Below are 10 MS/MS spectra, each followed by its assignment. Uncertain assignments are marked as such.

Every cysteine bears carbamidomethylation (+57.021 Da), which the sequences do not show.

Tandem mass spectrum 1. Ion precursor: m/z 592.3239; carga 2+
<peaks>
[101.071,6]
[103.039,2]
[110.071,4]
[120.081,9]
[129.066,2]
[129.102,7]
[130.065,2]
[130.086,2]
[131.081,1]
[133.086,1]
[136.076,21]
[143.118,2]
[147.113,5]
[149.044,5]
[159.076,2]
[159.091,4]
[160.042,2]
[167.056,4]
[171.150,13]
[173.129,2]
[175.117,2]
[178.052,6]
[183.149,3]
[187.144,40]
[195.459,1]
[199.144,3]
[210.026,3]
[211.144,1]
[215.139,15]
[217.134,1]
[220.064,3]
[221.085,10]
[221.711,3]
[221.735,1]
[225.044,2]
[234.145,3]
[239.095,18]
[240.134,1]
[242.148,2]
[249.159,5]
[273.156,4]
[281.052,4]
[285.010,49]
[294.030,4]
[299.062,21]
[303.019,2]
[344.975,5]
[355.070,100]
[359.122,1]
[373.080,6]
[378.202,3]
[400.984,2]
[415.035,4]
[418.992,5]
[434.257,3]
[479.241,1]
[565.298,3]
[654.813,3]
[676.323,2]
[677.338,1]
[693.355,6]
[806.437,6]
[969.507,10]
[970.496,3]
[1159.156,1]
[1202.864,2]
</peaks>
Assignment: TLYLQMSSLK
Conf.: 0.90
Fragment annotation: immonium Q (101.071), y1-H2O (129.102), y1-NH3 (130.086), immonium Y (136.076), y1 (147.113), a2 (187.144), b2 (215.139), b3 (378.202), y4 (434.257), y5 (565.298), y6-NH3 (676.323), y6 (693.355), y7 (806.437), y8 (969.507)

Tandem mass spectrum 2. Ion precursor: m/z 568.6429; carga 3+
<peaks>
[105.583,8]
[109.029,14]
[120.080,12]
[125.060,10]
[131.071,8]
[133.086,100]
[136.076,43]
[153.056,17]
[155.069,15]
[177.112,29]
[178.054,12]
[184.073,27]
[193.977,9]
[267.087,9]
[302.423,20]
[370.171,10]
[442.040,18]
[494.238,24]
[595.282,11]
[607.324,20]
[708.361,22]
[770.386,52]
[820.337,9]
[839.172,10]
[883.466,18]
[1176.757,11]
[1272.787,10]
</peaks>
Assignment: PGQSPQLLIYLMSTR
Conf.: 0.99
Fragment annotation: immonium Y (136.076), b4 (370.171), y4 (494.238), b6 (595.282), y5 (607.324), b7 (708.361), y6 (770.386), y7 (883.466)

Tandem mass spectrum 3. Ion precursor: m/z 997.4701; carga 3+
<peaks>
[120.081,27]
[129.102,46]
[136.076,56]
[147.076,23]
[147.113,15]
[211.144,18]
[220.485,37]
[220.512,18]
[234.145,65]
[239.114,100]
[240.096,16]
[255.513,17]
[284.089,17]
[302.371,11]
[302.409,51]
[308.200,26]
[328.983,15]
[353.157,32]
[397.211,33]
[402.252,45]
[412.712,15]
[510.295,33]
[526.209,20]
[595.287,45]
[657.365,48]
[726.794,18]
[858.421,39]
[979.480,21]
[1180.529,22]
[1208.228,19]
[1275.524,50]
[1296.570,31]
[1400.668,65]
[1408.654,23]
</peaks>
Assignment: N(-nh3)GELEQDYKNTPPILDSDGTYFLYSK
Conf.: 0.35
Fragment annotation: immonium F (120.081), y1-H2O (129.102), immonium Y (136.076), y1 (147.113), internal-PI (211.144), y2 (234.145), b3 (284.089), y3 (397.211), y4 (510.295), b5 (526.209), y5 (657.365), y15++ (858.421), y10 (1180.529), b11 (1275.524), y12 (1408.654)

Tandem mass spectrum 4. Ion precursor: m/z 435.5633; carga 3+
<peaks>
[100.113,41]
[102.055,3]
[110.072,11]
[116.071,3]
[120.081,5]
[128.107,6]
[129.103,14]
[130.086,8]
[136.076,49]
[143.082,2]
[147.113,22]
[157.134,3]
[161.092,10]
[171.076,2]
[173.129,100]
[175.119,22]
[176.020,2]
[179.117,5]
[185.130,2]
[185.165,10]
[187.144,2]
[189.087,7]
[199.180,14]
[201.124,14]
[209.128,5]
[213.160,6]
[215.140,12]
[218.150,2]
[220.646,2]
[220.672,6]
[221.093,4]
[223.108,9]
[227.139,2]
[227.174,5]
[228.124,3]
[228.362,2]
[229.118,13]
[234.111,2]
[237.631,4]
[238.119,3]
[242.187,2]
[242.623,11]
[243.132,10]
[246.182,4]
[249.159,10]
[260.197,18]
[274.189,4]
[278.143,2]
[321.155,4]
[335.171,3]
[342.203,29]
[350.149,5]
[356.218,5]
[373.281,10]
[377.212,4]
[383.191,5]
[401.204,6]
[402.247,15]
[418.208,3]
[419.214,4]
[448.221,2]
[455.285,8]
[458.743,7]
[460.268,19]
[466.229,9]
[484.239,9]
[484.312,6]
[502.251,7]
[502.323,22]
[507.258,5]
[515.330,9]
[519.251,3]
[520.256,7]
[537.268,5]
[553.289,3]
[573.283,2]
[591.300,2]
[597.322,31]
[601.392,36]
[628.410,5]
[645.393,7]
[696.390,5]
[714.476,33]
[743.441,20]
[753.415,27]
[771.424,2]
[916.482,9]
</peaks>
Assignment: SLTSYGVHWVR
Conf.: 0.99
Fragment annotation: immonium H (110.072), immonium Y (136.076), a2 (173.129), y1 (175.119), b2 (201.124), y2 (274.189), y6++ (377.212), y7++ (458.743), y3 (460.268), y4 (597.322), y5 (696.390), y6 (753.415), y7 (916.482)

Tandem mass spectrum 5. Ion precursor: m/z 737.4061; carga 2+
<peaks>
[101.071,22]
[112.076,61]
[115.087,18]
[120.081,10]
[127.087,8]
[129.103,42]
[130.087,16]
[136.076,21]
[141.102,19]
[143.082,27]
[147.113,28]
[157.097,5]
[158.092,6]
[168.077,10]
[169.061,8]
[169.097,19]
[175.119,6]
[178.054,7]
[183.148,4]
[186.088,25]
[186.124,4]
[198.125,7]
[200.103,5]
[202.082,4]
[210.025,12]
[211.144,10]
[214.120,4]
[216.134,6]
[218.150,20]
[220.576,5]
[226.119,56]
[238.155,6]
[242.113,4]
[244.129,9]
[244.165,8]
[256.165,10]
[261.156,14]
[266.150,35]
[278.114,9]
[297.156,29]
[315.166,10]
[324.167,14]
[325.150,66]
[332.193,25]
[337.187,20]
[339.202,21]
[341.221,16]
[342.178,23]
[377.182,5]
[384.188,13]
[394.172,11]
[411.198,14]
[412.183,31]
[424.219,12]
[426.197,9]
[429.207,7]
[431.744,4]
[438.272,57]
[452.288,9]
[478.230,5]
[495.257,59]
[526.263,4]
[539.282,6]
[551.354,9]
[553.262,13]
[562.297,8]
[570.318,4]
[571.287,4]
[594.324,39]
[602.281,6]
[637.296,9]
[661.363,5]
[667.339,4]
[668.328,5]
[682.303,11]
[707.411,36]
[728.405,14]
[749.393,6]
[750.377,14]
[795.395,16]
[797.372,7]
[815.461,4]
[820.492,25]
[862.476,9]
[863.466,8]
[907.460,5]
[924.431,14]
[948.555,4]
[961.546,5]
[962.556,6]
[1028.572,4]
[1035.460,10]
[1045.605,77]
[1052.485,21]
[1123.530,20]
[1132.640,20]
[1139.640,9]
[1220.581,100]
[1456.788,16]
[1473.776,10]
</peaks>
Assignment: QGK(fo)SPQLLVYNAK
Conf.: 0.90
Fragment annotation: a1 (101.071), y1-H2O (129.103), y1-NH3 (130.087), immonium Y (136.076), y1 (147.113), a2 (158.092), b2-H2O (168.077), b2-NH3 (169.061), b2 (186.088), internal-GK(fo)-CO (186.124), internal-PQ-CO (198.125), internal-GK(fo) (214.120), internal-K(fo)S-CO (216.134), y2 (218.150), internal-PQ (226.119), internal-K(fo)S (244.129), internal-YN (278.114), y3-NH3 (315.166), b3-H2O (324.167), b3-NH3 (325.150), y3 (332.193), internal-PQL (339.202), b3 (342.178), internal-VYN (377.182), b4-H2O (411.198), b4-NH3 (412.183), b4 (429.207), b8-H2O++ (431.744), internal-PQLL (452.288), y4-NH3 (478.230), y4 (495.257), b5 (526.263), internal-PQLLV (551.354), y5 (594.324), b6-NH3 (637.296), y6 (707.411), prec-H2O++ (728.405), b7-H2O (749.393), b7-NH3 (750.377), y7 (820.492), b8-H2O (862.476), b8-NH3 (863.466), y8 (948.555), b9-H2O (961.546), b9-H2O isotope (962.556), y9-NH3 (1028.572), y9 (1045.605), y10 (1132.640)

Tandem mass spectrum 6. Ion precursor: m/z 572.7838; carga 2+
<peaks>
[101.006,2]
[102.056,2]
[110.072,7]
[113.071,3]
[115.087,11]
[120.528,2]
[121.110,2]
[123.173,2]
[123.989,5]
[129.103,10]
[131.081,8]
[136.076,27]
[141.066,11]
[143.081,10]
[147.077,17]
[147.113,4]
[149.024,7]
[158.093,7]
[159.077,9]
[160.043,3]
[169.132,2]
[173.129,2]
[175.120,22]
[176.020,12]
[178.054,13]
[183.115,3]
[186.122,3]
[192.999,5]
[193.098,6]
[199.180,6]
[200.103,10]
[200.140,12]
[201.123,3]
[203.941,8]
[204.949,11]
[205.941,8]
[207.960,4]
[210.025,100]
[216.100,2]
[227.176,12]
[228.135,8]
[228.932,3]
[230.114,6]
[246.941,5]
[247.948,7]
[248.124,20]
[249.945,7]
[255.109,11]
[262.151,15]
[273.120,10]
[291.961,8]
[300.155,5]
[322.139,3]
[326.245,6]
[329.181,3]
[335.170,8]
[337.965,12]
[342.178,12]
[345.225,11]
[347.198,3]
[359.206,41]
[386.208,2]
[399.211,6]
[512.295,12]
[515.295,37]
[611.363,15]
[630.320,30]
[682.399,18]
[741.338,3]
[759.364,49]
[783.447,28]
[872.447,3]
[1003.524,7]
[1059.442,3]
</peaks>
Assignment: ASNLEDGVPSR
Conf.: 0.99
Fragment annotation: immonium E (102.056), a2 (131.081), b2-H2O (141.066), y1-NH3 (158.093), b2 (159.077), y1 (175.120), b3-H2O (255.109), y2 (262.151), b3 (273.120), y3-NH3 (342.178), y3 (359.206), b4 (386.208), y5 (515.295), y6 (630.320), y7 (759.364), y8 (872.447)

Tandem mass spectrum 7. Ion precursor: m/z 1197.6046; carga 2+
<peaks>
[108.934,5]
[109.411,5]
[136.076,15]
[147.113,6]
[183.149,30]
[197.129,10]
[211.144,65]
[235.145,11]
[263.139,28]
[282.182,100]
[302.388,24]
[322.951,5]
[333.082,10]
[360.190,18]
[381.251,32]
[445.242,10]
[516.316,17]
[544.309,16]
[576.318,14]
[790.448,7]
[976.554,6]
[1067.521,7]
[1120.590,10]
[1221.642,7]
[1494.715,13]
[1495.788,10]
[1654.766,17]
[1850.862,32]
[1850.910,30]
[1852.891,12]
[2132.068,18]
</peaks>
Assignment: VYPLAPVCGDTTGSSVTLGCLVK
Conf.: 0.90
Fragment annotation: immonium Y (136.076), y1 (147.113), a2 (235.145), b2 (263.139), internal-PLA (282.182), b3 (360.190), internal-LAPV (381.251), internal-YPLA (445.242), a5 (516.316), b5 (544.309), y5 (576.318), y7 (790.448), y9 (976.554), y11 (1120.590), y12 (1221.642), y16 (1654.766), y18 (1850.910), y21 (2132.068)

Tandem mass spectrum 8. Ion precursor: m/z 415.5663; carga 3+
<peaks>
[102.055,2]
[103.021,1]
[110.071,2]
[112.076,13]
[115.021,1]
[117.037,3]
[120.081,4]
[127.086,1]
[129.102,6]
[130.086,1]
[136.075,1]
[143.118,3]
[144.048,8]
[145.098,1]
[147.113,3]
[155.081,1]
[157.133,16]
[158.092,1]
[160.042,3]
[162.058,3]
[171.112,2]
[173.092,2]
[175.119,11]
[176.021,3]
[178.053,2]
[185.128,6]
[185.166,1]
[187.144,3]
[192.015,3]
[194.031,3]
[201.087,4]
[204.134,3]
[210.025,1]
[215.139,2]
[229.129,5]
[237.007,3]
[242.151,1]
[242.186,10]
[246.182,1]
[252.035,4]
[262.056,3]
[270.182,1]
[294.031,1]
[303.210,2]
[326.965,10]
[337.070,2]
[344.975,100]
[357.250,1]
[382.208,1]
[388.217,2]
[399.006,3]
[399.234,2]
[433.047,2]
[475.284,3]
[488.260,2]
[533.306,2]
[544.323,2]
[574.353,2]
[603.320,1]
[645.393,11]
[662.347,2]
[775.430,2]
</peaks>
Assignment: K(fo)IAELETEKR
Conf.: 0.35
Fragment annotation: immonium E (102.055), a1 (129.102), y1-NH3 (158.092), b3++ (171.112), y1 (175.119), a2 (242.186), b2 (270.182), y2 (303.210), y6++ (388.217), y8++ (488.260), y4 (533.306), y5 (662.347), y6 (775.430)

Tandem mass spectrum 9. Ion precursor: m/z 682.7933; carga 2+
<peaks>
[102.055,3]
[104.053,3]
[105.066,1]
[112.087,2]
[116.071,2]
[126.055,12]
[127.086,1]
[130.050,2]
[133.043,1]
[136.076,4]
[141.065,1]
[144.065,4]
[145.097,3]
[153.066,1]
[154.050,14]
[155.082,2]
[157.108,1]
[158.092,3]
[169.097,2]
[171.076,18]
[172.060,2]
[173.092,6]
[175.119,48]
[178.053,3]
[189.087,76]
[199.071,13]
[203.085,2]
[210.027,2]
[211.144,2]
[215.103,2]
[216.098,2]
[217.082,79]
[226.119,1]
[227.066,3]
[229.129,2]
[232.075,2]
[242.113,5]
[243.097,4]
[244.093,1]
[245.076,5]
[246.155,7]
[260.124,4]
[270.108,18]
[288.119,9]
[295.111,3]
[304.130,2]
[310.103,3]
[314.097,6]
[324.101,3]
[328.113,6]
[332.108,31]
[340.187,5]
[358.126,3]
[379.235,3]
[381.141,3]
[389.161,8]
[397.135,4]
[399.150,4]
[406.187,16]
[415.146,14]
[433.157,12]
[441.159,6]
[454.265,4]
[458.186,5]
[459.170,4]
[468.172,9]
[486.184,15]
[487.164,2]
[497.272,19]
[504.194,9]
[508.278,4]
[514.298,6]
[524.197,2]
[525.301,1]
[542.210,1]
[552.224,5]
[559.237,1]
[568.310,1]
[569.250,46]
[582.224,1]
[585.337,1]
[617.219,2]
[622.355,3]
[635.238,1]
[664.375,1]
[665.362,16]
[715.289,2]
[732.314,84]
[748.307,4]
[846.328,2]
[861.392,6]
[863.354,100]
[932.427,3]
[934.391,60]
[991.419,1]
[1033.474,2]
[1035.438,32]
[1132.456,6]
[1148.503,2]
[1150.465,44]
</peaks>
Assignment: no peptide assigned

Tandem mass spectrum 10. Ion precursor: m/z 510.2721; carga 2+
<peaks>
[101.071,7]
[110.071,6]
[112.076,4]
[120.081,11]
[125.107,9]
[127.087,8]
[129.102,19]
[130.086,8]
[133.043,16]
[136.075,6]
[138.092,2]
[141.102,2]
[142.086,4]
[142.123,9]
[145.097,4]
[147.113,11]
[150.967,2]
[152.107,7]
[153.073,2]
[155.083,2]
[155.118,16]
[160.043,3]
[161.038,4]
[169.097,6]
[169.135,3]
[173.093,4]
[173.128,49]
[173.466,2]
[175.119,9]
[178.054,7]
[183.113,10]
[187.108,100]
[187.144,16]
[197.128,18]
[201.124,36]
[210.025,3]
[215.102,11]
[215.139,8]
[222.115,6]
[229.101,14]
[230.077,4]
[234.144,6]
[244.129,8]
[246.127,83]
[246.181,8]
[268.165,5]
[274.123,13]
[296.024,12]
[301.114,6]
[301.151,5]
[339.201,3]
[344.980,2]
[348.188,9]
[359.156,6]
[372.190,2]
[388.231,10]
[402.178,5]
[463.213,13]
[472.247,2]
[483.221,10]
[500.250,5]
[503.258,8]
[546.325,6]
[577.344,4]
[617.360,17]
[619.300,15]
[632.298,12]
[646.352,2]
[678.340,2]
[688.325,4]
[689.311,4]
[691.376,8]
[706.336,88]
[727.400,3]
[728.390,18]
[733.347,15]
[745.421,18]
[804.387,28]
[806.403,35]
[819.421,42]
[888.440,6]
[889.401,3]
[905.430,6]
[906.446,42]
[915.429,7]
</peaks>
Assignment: LSISK(fo)DNSK
Conf.: 0.90
Fragment annotation: y1-H2O (129.102), y1-NH3 (130.086), y1 (147.113), a2 (173.128), b2-H2O (183.113), b2 (201.124), y2 (234.144), y5-H2O++ (301.151), y3 (348.188), internal-SK(fo)D (359.156), y4 (463.213), y5 (619.300), y6-H2O (688.325), y6-NH3 (689.311), y6 (706.336), y7 (819.421), y8-H2O (888.440), y8 (906.446)

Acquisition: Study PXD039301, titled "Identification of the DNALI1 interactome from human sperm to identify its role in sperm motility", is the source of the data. Species sampled: Homo sapiens. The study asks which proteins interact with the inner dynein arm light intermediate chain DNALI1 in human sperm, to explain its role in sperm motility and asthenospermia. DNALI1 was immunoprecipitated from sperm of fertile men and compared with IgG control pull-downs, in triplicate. The peptides come from proteins digested with trypsin. Measured on Orbitrap Fusion. Note that fragments of known charge are reported as if singly charged.